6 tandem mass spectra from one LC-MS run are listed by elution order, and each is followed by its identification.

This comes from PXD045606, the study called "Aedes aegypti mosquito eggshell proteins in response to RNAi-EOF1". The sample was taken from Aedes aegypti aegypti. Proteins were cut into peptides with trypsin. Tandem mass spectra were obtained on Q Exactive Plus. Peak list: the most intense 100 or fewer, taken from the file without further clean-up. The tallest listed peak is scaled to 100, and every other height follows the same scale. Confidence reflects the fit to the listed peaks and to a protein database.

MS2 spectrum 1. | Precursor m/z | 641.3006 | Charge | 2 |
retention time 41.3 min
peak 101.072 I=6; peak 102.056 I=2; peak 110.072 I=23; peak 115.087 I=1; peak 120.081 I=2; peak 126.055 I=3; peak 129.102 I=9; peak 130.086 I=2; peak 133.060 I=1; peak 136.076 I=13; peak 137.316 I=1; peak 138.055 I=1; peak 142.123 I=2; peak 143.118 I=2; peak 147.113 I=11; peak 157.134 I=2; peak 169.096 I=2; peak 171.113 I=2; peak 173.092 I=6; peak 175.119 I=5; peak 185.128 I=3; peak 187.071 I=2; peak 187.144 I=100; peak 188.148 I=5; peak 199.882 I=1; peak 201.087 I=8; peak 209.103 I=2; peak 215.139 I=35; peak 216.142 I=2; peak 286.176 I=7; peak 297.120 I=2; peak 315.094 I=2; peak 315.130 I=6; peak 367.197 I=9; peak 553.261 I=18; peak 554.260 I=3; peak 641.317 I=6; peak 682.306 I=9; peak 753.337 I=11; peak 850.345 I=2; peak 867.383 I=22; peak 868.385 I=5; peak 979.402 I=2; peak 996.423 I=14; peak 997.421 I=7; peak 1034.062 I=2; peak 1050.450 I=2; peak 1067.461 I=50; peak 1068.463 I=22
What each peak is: y1 147.113, y3 367.197, y5 553.261, y6 682.306, y7 753.337, y8 867.383, y9 996.423, y10 1067.461, b2 215.139, b3 286.176, y1-H2O 129.102, y1-NH3 130.086, y9-NH3 979.402, a2 187.144, int. LA-CO 157.134, int. AE-CO 173.092, int. LA 185.128, int. EG 187.071, int. AE 201.087, int. AEN-H2O 297.120, int. AEN 315.130, immonium E 102.056, immonium Y 136.076, a2 13C 188.148, b2 13C 216.142, y5 13C 554.260, y8 13C 868.385, y9 13C 997.421, y10 13C 1068.463
Ranked matches:
1. TLAENAEGEGYK (confidence 99%)
Mods: none
Molecular formula: C54H84N14O22
Neutral mass: 1280.587 Da

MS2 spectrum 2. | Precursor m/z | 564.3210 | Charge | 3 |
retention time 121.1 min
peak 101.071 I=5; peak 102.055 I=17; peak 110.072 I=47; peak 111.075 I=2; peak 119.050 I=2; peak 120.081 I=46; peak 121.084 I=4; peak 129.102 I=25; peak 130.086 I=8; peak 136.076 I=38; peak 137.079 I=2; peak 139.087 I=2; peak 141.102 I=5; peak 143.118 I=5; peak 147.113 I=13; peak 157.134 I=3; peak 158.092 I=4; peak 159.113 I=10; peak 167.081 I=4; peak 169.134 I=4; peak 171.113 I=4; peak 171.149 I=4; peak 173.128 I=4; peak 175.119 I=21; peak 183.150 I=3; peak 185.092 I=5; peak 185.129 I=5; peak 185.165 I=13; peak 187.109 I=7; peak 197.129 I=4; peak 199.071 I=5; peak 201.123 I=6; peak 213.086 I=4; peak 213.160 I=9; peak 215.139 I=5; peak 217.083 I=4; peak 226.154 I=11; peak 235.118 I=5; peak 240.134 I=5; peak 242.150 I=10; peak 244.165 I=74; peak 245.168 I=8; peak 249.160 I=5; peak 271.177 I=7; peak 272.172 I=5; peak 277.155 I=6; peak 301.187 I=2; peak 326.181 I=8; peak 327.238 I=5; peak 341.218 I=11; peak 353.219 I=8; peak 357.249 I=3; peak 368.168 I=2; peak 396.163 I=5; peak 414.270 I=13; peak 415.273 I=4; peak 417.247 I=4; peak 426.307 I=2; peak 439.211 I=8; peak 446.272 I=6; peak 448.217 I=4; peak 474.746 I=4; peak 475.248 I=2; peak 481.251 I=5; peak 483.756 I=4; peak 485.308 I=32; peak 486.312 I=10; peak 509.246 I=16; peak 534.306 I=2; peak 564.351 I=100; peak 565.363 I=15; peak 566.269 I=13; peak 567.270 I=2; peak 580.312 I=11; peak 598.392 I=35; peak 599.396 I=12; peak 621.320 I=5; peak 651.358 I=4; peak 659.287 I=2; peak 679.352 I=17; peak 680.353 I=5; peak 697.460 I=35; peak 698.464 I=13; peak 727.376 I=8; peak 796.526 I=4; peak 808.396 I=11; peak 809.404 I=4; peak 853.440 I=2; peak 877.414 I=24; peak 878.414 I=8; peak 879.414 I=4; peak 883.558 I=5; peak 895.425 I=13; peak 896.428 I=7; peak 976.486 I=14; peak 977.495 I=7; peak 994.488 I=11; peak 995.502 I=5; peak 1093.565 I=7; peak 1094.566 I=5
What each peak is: y1 147.113, y2 244.165, y3 357.249, y4 414.270, y5 485.308, y6 598.392, y7 697.460, y8 796.526, y9 883.558, b4 396.163, b5 509.246, b6 566.269, b7 679.352, b8 808.396, b9 895.425, b9(2+) 448.217, b10 994.488, b11 1093.565, y1-H2O 129.102, y1-NH3 130.086, y2-H2O 226.154, b9-H2O 877.414, b9-H2O(2+) 439.211, b10-H2O 976.486, a4 368.168, a5 481.251, a7 651.358, int. LG-CO 143.118, int. IA-CO 157.134, int. SV-CO 159.113, int. LG 171.113, int. IA 185.129, int. VI-CO 185.165, int. SV 187.109, int. ES-H2O 199.071, int. VI 213.160, int. ES 217.083, int. IAG 242.150, int. VIAG 341.218, immonium E 102.055, immonium H 110.072, immonium H 13C 111.075, y2 13C 245.168, y4 13C 415.273, y5 13C 486.312, b6 13C 567.270, y6 13C 599.396, b7 13C 680.353, y7 13C 698.464, b8 13C 809.404, b9-H2O 13C 878.414, b9-H2O 13C2 879.414, b9 13C 896.428, b10-H2O 13C 977.495, b11 13C 1094.566
Ranked matches:
1. GSNHLGIESVVIAGLPK (confidence 99%)
Mods: none
Molecular formula: C75H127N21O23
Neutral mass: 1689.941 Da

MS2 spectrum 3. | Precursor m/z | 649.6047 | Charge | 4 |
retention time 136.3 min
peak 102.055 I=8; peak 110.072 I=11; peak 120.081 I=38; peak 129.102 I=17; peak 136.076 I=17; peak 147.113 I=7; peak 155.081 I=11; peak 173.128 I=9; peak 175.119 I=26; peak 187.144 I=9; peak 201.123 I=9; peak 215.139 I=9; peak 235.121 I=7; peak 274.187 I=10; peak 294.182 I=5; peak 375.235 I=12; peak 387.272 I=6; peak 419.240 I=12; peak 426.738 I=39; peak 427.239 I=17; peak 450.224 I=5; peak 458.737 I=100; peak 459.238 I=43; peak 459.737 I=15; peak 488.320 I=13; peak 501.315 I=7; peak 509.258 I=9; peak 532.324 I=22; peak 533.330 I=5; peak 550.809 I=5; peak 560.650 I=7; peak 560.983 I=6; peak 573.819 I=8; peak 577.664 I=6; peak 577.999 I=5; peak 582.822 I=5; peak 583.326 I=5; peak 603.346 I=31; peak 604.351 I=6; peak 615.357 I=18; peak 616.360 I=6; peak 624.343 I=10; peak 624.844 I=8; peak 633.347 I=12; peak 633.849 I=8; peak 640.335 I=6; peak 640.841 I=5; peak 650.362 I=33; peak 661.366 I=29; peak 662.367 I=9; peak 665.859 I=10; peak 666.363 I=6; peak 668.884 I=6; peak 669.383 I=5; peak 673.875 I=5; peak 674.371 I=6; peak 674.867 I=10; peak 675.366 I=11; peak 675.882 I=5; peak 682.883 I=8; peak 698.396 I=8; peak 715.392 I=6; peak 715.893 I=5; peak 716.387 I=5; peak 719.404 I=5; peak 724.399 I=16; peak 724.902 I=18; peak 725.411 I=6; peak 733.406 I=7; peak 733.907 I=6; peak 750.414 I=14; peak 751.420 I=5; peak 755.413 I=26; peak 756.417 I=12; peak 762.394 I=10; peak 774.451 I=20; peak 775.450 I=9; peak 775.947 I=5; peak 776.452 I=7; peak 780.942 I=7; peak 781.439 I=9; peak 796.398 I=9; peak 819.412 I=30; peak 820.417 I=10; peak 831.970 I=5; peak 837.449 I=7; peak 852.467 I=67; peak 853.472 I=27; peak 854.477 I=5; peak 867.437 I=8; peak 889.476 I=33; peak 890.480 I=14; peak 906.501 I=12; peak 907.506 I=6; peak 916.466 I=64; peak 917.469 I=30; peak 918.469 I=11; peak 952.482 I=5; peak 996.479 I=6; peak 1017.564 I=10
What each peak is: y1 175.119, y2 274.187, y3 387.272, y4 501.315, y5 615.357, y6 762.394, y7 819.412, y8 916.466, y8(2+) 458.737, y9(2+) 509.258, y12(2+) 665.859, b3 419.240, b4 532.324, b5 661.366, b6 774.451, b7 889.476, b8 1017.564, b9(2+) 582.822, b10(2+) 633.347, b11(2+) 682.883, b12(2+) 733.406, b14(3+) 560.650, y6-CH4SO 698.396, y7-CH4SO 755.413, y8-CH4SO 852.467, y8-CH4SO(2+) 426.738, y8-NH3(2+) 450.224, b9-H2O(2+) 573.819, b10-H2O(2+) 624.343, b11-H2O(2+) 673.875, b11-NH3(2+) 674.371, b12-H2O(2+) 724.399, b13-H2O(2+) 780.942, b13-NH3(2+) 781.439, int. PG 155.081, int. TV-CO 173.128, int. TL-CO 187.144, int. TV 201.123, int. TL 215.139, immonium E 102.055, immonium F 120.081, immonium Y 136.076, y8-CH4SO(2+) 13C 427.239, y8(2+) 13C 459.238, y8(2+) 13C2 459.737, b4 13C 533.330, b14(3+) 13C 560.983, b9(2+) 13C 583.326, y5 13C 616.360, b10-H2O(2+) 13C 624.844, b10(2+) 13C 633.849, b5 13C 662.367, y12(2+) 13C 666.363, b12-H2O(2+) 13C 724.902, b12(2+) 13C 733.907, y7-CH4SO 13C 756.417, b6 13C 775.450, b6 13C2 776.452, y7 13C 820.417, y8-CH4SO 13C 853.472, y8-CH4SO 13C2 854.477, b7 13C 890.480, y8 13C 917.469, y8 13C2 918.469
Ranked matches:
1. RYVIELDKFTVTLTPGM(+15.99)NNIVR (confidence 99%)
Mods: oxidation on M17
Molecular formula: C116H191N31O34S
Neutral mass: 2594.390 Da

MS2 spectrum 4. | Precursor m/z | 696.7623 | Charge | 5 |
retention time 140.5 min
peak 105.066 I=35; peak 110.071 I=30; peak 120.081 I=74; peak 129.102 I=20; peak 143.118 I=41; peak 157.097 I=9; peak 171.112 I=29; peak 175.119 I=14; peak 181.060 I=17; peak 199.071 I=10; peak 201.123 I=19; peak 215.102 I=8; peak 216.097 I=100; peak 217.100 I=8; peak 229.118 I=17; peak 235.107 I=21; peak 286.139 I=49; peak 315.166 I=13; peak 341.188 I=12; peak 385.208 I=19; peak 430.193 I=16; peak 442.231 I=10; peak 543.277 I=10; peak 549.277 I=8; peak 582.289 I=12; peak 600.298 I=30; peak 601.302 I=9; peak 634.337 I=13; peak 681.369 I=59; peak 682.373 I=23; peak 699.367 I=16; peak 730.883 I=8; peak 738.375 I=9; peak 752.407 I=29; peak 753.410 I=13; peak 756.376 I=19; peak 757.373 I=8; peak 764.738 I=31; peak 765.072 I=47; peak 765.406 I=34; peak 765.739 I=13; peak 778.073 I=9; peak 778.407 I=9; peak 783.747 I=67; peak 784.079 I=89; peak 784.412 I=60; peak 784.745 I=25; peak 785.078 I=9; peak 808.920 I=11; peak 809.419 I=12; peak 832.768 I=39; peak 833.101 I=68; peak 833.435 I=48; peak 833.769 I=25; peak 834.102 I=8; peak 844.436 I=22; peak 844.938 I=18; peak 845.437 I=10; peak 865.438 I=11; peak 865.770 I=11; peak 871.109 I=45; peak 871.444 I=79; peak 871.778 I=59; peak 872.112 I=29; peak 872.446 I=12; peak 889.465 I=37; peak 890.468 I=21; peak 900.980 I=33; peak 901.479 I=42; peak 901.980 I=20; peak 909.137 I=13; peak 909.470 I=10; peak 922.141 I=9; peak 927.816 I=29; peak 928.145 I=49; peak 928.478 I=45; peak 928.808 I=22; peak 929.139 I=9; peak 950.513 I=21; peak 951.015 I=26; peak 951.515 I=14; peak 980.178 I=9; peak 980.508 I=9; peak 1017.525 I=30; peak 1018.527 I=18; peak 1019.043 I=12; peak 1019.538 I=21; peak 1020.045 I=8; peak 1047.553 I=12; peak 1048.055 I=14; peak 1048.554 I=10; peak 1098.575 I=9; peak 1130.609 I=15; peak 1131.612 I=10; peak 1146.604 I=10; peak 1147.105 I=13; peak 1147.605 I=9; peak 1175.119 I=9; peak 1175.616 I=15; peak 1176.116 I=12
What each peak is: y1 175.119, y5 681.369, y5(2+) 341.188, y6 752.407, y7 889.465, y8 1017.525, y9 1130.609, y10(2+) 634.337, y13(2+) 808.920, y14(2+) 844.436, y15(2+) 900.980, y16(2+) 950.513, y17(2+) 1019.043, y18(2+) 1047.553, y20(2+) 1146.604, y20(3+) 764.738, y21(2+) 1175.119, y21(3+) 783.747, y22(3+) 832.768, y23(3+) 871.109, y25(3+) 927.816, b2 216.097, b3 315.166, b4 430.193, b5 543.277, b6 600.298, b7 699.367, b2-NH3 199.071, b6-H2O 582.289, b8-H2O 738.375, int. GV-CO 129.102, int. LG-CO 143.118, int. GV 157.097, int. LG 171.112, int. DL-CO 201.123, int. VD 215.102, int. DL 229.118, int. DLG 286.139, int. VDLG 385.208, immonium H 110.071, immonium F 120.081, b2 13C 217.100, b6 13C 601.302, y5 13C 682.373, y6 13C 753.410, y20(3+) 13C 765.072, y20(3+) 13C2 765.406, y20(3+) 13C3 765.739, y21(3+) 13C 784.079, y21(3+) 13C2 784.412, y21(3+) 13C3 784.745, y13(2+) 13C 809.419, y22(3+) 13C 833.101, y22(3+) 13C2 833.435, y22(3+) 13C3 833.769, y14(2+) 13C 844.938, y14(2+) 13C2 845.437, y23(3+) 13C 871.444, y23(3+) 13C2 871.778, y23(3+) 13C3 872.112, y7 13C 890.468, y15(2+) 13C 901.479, y15(2+) 13C2 901.980, y25(3+) 13C 928.145, y25(3+) 13C2 928.478, y25(3+) 13C3 928.808, y16(2+) 13C 951.015, y16(2+) 13C2 951.515, y8 13C 1018.527, y17(2+) 13C 1019.538, y17(2+) 13C2 1020.045, y18(2+) 13C 1048.055, y18(2+) 13C2 1048.554, y9 13C 1131.612, y20(2+) 13C 1147.105, y20(2+) 13C2 1147.605, y21(2+) 13C 1175.616, y21(2+) 13C2 1176.116
Ranked matches:
1. SQVDLGVGLDFGPTGHVLATFTHLQHAPFVYR (confidence 99%)
Mods: none
Molecular formula: C161H239N43O44
Neutral mass: 3478.775 Da

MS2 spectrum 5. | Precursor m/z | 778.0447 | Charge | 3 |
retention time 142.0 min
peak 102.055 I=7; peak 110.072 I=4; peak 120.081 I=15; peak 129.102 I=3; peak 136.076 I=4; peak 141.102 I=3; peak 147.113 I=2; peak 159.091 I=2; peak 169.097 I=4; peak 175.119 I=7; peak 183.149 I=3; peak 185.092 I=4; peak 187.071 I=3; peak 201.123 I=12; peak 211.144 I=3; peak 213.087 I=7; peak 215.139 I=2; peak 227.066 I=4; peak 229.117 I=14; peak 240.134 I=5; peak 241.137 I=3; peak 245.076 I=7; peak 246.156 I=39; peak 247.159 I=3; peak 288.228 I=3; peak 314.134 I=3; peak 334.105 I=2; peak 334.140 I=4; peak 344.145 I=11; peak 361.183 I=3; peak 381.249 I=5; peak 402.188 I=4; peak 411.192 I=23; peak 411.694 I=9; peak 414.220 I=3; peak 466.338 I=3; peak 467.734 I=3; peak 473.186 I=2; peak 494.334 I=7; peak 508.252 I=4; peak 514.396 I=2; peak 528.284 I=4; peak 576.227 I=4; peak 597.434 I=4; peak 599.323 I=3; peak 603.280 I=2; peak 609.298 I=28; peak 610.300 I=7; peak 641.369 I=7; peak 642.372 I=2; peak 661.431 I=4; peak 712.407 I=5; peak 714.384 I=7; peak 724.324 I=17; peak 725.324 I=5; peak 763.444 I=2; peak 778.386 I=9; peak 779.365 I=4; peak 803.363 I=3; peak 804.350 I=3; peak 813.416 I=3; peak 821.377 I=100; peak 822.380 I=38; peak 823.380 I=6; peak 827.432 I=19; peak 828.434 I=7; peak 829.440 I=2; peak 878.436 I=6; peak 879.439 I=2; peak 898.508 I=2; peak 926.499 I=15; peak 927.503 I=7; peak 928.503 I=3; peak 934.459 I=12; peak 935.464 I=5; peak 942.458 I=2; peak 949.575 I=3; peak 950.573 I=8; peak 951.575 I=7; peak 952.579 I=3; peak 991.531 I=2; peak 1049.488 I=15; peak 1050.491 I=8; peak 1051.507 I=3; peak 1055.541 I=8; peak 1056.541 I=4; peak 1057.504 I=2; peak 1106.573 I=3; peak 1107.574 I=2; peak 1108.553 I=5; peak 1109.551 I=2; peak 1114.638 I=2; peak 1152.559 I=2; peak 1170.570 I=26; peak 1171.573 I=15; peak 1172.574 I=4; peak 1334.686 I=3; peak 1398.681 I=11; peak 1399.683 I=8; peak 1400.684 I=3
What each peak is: y1 175.119, y2 246.156, y3 361.183, y4 508.252, y5 609.298, y6 724.324, y7 821.377, y7(2+) 411.192, y8 934.459, y8(2+) 467.734, y9 1049.488, b2 211.144, b4 381.249, b5 494.334, b6 641.369, b7 712.407, b8 827.432, b9 926.499, b10 1055.541, b11 1170.570, b13 1398.681, y7-H2O 803.363, y7-NH3 804.350, y7-H2O(2+) 402.188, b11-CH4SO 1106.573, b11-H2O 1152.559, b13-CH4SO 1334.686, a2 183.149, a5 466.338, a9 898.508, int. PD-CO 185.092, int. AD 187.071, int. VE-CO 201.123, int. PD 213.087, int. ED-H2O 227.066, int. VE 229.117, int. ED 245.076, int. PDT 314.134, int. M(+15.99)AD 334.105, int. FDA 334.140, int. DVE 344.145, int. EDLD 473.186, int. PLGIM(+15.99) 528.284, int. PDTFD 576.227, int. PLGIM(+15.99)A 599.323, immonium E 102.055, immonium F 120.081, y2 13C 247.159, y7(2+) 13C 411.694, y5 13C 610.300, b6 13C 642.372, y6 13C 725.324, y7 13C 822.380, y7 13C2 823.380, b8 13C 828.434, b8 13C2 829.440, b9 13C 927.503, b9 13C2 928.503, y8 13C 935.464, y9 13C 1050.491, b10 13C 1056.541, b11-CH4SO 13C 1107.574, b11 13C 1171.573, b11 13C2 1172.574, b13 13C 1399.683, b13 13C2 1400.684
Ranked matches:
1. LPLGIM(+15.99)ADVEDLDLPDTFDAR (confidence 90%)
Mods: oxidation on M6
Molecular formula: C102H162N24O36S
Neutral mass: 2331.112 Da

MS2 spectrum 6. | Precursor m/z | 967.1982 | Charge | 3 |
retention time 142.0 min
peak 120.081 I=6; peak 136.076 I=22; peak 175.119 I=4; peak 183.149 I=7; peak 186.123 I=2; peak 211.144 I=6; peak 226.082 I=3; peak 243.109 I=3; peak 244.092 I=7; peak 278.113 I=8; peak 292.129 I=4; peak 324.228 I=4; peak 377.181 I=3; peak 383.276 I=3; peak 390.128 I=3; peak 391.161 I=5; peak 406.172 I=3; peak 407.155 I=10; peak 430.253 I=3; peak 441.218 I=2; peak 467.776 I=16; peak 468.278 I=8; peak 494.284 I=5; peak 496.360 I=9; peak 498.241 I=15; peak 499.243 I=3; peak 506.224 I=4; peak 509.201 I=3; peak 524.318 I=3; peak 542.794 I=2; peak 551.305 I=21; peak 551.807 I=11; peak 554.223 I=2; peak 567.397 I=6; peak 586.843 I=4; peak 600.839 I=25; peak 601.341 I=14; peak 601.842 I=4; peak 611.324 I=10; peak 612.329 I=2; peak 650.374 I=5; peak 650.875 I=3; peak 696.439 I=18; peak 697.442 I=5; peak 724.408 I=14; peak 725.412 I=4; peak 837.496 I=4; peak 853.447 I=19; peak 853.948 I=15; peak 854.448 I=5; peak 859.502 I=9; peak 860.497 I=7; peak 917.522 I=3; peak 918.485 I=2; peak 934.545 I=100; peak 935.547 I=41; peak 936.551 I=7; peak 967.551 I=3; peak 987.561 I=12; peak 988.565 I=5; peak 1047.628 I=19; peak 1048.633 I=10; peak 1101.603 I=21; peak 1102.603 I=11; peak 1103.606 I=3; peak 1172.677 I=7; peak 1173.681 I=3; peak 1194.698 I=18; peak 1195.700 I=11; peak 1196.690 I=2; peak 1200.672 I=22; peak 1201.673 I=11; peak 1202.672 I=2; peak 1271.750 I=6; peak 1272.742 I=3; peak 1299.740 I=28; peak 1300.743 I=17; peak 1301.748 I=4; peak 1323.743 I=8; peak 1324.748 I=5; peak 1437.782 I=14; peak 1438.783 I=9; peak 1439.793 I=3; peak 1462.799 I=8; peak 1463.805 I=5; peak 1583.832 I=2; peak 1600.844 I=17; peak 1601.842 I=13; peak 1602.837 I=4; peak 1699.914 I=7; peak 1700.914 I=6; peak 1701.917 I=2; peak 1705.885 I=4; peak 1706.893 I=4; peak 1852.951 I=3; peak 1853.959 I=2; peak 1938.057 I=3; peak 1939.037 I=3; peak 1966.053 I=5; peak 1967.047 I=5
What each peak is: y1 175.119, y3 441.218, y4 498.241, y5 611.324, y6 724.408, y7 837.496, y8 934.545, y8(2+) 467.776, y9 1047.628, y9(2+) 524.318, y10 1194.698, y11 1323.743, y12 1437.782, y13 1600.844, y14 1699.914, b3 383.276, b4 496.360, b5 567.397, b6 696.439, b7 859.502, b7(2+) 430.253, b8 987.561, b8(2+) 494.284, b9 1101.603, b9(2+) 551.305, b10 1200.672, b10(2+) 600.839, b11 1299.740, b11(2+) 650.374, b12 1462.799, b14 1705.885, b14(2+) 853.447, b15 1852.951, b16 1966.053, y8-NH3 917.522, y13-NH3 1583.832, b9-NH3(2+) 542.794, a10 1172.677, a11 1271.750, a16 1938.057, int. LP-CO 183.149, int. LP 211.144, int. NE-H2O 226.082, int. QN 243.109, int. NE 244.092, int. YN 278.113, int. YQ 292.129, int. LPI 324.228, int. VYN 377.181, int. NEF 391.161, int. YQN 406.172, int. YNE 407.155, int. VYNE 506.224, int. YNEF 554.223, immonium F 120.081, immonium Y 136.076, y8(2+) 13C 468.278, y4 13C 499.243, b9(2+) 13C 551.807, b10(2+) 13C 601.341, b10(2+) 13C2 601.842, y5 13C 612.329, b11(2+) 13C 650.875, b6 13C 697.442, y6 13C 725.412, b14(2+) 13C 853.948, b14(2+) 13C2 854.448, b7 13C 860.497, y8 13C 935.547, y8 13C2 936.551, b8 13C 988.565, y9 13C 1048.633, b9 13C 1102.603, b9 13C2 1103.606, a10 13C 1173.681, y10 13C 1195.700, b10 13C 1201.673, b10 13C2 1202.672, b11 13C 1300.743, b11 13C2 1301.748, y11 13C 1324.748, y12 13C 1438.783, y12 13C2 1439.793, b12 13C 1463.805, y13 13C 1601.842, y13 13C2 1602.837, y14 13C 1700.914, y14 13C2 1701.917, b14 13C 1706.893, b15 13C 1853.959, b16 13C 1967.047
Ranked matches:
1. RILIAEYQNVVYNEFLPILLGHER (confidence 99%)
Mods: none
Molecular formula: C135H211N35O36
Neutral mass: 2898.573 Da